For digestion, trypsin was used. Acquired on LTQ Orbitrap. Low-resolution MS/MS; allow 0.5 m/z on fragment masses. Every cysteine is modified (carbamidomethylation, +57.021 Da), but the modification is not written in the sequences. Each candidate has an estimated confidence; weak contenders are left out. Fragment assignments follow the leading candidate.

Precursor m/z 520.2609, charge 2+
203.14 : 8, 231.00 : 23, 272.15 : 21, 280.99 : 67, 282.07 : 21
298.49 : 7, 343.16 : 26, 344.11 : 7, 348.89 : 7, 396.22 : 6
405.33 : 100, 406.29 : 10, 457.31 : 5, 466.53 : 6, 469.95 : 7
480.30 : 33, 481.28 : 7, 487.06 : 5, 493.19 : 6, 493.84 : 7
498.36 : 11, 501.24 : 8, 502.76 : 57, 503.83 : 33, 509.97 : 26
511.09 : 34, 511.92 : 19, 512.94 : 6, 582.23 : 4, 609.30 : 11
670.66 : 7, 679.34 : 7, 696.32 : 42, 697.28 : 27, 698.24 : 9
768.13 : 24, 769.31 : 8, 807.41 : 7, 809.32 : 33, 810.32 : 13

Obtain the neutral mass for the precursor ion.
Multiplying (m/z − 1.00728) by 2 gives a neutral mass of 1038.507 Da.

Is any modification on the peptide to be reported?
None.

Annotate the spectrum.
272.15 → y2
343.16 → y3
480.30 → y4
609.30 → y5
696.32 → y6
809.32 → y7
405.33 → y7++
231.00 → b2
344.11 → b3
697.28 → b6
396.22 → y7-H2O++
203.14 → a2
511.09 → precursor-H2O++
481.28 → y4 isotope
698.24 → b6 isotope
810.32 → y7 isotope

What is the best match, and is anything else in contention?
1. TELSEHAPR [99%]

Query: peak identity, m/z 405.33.
Ion y7++ is the peak at m/z 405.33: the last 7 residues (LSEHAPR), charge 2+.